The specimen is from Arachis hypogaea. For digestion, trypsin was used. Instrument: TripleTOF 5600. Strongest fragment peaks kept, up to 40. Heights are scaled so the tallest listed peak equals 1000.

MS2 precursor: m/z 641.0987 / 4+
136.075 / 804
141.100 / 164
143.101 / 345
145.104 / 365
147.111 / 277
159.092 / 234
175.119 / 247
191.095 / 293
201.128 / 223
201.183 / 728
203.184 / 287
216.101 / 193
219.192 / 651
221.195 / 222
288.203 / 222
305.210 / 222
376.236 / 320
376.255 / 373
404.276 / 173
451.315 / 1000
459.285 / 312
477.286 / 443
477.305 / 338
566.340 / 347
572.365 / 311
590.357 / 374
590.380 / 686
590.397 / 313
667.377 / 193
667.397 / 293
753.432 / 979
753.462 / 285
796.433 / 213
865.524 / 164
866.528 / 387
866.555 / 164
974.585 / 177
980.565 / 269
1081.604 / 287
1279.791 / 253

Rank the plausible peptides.
[+304.2054]-ATLYLNTLGGDGSVVETDK[+304.2054] (prob. 99%)

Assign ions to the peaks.
451.315: y1, 566.340: y2, 667.397: y3, 796.433: y4, 376.255: b1, 477.305: b2, 590.380: b3, 753.432: b4, 866.528: b5, 980.565: b6, 1081.604: b7, 459.285: b2-H2O, 572.365: b3-H2O, 136.075: imm(Y), 305.210: tag ion

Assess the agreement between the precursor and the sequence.
The m/z should be 641.1034 in theory, so the error is -7.4 ppm.

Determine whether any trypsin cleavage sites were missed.
None were missed.